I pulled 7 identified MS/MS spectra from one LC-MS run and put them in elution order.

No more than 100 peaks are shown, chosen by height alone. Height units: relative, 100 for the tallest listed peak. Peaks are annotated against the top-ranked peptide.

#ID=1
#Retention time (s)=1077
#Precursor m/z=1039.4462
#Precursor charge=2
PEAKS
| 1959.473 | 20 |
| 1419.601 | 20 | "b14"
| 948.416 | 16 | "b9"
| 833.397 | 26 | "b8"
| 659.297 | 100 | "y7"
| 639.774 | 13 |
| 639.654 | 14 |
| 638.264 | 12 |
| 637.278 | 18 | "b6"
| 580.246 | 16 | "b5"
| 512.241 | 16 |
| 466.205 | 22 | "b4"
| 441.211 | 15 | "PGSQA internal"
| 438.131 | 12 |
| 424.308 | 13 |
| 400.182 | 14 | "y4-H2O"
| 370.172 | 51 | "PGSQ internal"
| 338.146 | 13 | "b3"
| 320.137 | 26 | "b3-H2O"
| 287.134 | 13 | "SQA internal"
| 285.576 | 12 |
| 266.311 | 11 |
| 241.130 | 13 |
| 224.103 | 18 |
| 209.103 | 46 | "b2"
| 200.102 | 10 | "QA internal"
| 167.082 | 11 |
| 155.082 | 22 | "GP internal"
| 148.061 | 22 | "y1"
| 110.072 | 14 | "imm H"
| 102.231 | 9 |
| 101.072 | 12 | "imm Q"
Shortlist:
* HAEQNGPVDGQGDNPGSQAAE 90%
Theoretical neutral mass: 2076.8733 Da
Protein's organism: Mus musculus
Order not shown by the fragments: H1-A2, P7-V8, G10-N14, P15-A20

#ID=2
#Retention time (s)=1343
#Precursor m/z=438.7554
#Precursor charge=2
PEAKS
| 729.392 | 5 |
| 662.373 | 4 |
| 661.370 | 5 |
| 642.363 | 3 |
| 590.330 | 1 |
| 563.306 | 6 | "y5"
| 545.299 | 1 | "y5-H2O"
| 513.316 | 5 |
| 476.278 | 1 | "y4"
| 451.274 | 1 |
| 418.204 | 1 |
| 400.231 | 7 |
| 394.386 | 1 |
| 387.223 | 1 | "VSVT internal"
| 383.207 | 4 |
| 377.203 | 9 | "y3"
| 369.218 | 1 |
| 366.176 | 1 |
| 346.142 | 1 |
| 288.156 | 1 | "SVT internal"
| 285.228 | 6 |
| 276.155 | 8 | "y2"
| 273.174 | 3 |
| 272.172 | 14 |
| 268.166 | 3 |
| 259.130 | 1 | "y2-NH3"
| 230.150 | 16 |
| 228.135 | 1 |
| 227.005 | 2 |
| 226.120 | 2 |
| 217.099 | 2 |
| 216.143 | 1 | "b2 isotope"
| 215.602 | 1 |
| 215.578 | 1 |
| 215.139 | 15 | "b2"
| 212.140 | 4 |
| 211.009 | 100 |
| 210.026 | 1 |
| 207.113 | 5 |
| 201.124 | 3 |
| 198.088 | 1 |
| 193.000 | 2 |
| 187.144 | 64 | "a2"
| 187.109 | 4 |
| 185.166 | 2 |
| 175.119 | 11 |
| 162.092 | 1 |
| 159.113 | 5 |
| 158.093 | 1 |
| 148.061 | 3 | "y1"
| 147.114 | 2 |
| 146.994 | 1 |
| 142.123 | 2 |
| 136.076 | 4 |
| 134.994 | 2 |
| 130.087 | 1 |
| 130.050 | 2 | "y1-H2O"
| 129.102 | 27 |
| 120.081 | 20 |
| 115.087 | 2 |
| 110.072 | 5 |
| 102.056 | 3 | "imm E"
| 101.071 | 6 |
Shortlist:
* TLVSVTKE 90%
Theoretical neutral mass: 875.4964 Da
Protein's organism: Mus musculus
Order not shown by the fragments: T1-L2

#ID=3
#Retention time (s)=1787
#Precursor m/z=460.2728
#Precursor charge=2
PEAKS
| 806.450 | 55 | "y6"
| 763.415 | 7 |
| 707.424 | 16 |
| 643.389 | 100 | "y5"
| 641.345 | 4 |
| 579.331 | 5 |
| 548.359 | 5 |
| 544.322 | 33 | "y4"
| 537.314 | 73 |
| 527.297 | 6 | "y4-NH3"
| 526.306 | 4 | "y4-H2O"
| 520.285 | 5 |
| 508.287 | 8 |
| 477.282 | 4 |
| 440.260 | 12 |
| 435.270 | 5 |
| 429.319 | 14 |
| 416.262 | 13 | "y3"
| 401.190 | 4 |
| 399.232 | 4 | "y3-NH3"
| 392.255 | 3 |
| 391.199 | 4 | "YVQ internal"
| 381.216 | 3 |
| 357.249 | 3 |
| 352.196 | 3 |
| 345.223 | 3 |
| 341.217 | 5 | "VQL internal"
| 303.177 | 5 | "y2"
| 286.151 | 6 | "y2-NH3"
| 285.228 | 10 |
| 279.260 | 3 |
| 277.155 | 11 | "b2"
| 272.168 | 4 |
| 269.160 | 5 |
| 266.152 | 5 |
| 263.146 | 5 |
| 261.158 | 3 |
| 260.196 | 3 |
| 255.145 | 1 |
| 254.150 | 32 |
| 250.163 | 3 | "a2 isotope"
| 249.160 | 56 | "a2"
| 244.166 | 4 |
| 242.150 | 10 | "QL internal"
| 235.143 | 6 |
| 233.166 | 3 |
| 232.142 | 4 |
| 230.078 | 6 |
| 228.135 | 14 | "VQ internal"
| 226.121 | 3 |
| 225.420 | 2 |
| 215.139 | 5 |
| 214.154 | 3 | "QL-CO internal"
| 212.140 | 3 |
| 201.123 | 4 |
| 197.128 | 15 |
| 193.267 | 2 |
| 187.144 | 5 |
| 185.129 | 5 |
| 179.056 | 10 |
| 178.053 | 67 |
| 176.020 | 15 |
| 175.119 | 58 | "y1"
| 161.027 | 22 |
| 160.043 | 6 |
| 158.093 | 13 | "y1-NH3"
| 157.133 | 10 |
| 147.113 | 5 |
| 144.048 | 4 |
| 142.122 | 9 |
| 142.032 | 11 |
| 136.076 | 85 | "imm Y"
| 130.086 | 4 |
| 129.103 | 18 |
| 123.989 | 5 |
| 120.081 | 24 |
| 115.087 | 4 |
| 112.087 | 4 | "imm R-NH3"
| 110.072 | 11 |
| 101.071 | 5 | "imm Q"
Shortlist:
* IYVQLQR 99%
Theoretical neutral mass: 918.5287 Da
Protein's organism: Mus musculus
Order not shown by the fragments: none

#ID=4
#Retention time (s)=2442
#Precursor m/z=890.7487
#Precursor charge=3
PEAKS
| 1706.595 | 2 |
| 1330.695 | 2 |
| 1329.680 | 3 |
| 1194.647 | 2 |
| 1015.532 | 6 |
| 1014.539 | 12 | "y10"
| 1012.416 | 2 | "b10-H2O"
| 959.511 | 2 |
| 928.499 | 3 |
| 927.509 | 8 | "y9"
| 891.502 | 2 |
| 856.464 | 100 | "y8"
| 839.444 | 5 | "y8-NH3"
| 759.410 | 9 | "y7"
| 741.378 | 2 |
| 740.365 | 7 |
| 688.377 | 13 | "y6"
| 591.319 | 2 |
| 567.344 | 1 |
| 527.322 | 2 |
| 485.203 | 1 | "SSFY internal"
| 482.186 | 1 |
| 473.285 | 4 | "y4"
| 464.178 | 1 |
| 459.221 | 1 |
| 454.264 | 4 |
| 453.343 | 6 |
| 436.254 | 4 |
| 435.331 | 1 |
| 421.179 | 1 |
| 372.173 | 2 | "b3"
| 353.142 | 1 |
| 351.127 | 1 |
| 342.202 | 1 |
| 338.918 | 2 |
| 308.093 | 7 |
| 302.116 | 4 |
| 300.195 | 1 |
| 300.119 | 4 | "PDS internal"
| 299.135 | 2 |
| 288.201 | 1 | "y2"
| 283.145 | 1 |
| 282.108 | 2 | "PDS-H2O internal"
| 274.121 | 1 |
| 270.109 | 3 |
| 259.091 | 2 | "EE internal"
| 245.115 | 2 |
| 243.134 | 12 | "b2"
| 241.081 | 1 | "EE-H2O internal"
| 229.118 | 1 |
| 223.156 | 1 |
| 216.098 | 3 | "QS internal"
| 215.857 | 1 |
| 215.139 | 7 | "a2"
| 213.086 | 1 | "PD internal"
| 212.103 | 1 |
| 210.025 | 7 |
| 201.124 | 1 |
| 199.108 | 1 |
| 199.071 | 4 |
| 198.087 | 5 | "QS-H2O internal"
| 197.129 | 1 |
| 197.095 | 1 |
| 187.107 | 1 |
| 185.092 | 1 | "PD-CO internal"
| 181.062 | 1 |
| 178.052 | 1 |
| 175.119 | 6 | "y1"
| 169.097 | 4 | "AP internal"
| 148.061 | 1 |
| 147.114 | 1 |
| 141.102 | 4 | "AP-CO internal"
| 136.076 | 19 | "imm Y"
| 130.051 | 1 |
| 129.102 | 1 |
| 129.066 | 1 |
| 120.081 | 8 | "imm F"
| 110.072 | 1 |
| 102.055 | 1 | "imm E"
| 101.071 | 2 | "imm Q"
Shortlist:
* LEEPDSANSSFYSTQSAPASQANLR 90%
Theoretical neutral mass: 2669.2205 Da
Protein's organism: Mus musculus
Order not shown by the fragments: L1-E2, P4-Q15, S20-Q21, A22-N23

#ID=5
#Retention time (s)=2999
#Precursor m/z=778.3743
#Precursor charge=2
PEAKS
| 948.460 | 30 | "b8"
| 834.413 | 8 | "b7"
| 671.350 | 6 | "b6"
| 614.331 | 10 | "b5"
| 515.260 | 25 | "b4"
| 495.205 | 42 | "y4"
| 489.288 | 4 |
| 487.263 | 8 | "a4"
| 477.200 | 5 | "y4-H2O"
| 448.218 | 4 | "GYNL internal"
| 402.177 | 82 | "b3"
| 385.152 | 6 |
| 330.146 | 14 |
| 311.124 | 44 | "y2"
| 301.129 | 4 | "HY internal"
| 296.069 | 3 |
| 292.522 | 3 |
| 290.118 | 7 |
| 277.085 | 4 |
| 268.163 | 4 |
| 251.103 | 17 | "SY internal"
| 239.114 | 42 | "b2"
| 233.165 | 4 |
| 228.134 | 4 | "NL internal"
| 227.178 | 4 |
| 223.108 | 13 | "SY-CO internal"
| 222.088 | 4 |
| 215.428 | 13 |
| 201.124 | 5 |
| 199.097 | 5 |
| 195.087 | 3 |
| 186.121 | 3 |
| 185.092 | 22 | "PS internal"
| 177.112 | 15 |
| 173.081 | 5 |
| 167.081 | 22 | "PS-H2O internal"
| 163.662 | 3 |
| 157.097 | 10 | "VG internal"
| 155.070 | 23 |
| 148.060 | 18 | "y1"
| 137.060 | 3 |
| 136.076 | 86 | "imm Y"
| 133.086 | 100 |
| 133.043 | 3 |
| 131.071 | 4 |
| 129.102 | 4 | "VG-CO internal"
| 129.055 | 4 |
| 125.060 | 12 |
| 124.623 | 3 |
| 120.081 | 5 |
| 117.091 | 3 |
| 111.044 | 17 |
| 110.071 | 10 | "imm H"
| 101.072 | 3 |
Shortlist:
* THYIVGYNLPSYE 99%
Theoretical neutral mass: 1554.7355 Da
Protein's organism: Mus musculus
Order not shown by the fragments: T1-H2, P10-S11

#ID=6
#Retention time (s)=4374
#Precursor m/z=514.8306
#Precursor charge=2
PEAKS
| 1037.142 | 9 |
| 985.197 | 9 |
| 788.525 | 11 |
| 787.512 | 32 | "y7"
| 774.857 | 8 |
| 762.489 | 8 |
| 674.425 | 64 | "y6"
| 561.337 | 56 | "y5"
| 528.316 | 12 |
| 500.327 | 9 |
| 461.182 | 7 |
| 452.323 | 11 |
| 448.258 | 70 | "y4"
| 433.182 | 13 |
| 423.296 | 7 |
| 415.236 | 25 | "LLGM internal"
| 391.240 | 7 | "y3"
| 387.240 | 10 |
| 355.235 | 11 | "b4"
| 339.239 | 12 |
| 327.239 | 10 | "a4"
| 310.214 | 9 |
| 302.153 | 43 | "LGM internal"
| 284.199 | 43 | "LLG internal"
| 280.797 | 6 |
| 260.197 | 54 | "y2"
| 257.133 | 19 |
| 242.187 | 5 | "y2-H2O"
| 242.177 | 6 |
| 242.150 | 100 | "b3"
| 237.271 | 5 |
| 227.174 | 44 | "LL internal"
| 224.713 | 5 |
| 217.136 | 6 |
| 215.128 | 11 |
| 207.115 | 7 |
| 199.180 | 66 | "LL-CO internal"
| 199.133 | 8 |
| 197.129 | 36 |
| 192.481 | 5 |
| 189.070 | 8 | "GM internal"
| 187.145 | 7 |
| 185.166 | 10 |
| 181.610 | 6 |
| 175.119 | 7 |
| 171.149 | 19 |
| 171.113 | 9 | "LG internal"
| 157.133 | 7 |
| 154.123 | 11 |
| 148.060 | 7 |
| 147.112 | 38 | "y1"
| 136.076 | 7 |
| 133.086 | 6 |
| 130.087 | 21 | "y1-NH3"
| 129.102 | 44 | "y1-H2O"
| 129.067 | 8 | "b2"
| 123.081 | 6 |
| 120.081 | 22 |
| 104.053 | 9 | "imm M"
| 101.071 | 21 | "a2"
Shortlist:
* GALLLLGMLK 99%
Theoretical neutral mass: 1027.6464 Da
Protein's organism: Mus musculus
Order not shown by the fragments: G1-A2

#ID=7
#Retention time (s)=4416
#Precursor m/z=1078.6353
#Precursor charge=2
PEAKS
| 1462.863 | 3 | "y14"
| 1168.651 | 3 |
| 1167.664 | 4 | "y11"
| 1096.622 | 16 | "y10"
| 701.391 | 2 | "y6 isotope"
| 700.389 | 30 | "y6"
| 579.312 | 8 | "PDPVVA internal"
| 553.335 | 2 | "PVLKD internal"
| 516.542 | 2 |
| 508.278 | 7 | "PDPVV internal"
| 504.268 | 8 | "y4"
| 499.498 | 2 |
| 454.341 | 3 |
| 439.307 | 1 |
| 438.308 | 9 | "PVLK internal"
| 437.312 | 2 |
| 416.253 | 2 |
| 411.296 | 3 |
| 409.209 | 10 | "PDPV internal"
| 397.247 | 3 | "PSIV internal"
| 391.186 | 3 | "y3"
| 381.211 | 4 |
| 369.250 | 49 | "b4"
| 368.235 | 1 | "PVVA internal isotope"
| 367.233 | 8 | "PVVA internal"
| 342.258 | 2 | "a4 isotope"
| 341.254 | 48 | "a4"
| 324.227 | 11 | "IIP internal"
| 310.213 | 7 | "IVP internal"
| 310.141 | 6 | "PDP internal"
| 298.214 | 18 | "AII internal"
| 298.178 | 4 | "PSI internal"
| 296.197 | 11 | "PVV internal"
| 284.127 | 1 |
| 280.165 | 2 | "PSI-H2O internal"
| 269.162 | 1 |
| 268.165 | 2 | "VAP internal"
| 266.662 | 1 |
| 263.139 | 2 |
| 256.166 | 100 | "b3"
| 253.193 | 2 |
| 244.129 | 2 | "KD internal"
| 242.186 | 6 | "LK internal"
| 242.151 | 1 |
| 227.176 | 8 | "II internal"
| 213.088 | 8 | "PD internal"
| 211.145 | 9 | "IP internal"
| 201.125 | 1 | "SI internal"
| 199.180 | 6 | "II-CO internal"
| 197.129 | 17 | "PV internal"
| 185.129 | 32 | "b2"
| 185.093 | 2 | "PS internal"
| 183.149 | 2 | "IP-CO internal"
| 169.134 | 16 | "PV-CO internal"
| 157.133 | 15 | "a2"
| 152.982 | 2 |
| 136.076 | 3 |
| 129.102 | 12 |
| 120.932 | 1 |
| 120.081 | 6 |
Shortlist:
* LAAIIPDPVVAPSIVPVLKDE 90%
Theoretical neutral mass: 2155.2504 Da
Order not shown by the fragments: L1-A2, I5-D7, P8-V10, P12-V15, P16-V17, K19-E21

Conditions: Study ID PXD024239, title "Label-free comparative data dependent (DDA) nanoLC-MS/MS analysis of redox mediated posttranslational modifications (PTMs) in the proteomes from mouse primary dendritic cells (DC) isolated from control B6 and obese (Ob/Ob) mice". Species sampled: Mus musculus. Peptides were produced with trypsin as the protease. The spectra were recorded on Q Exactive HF.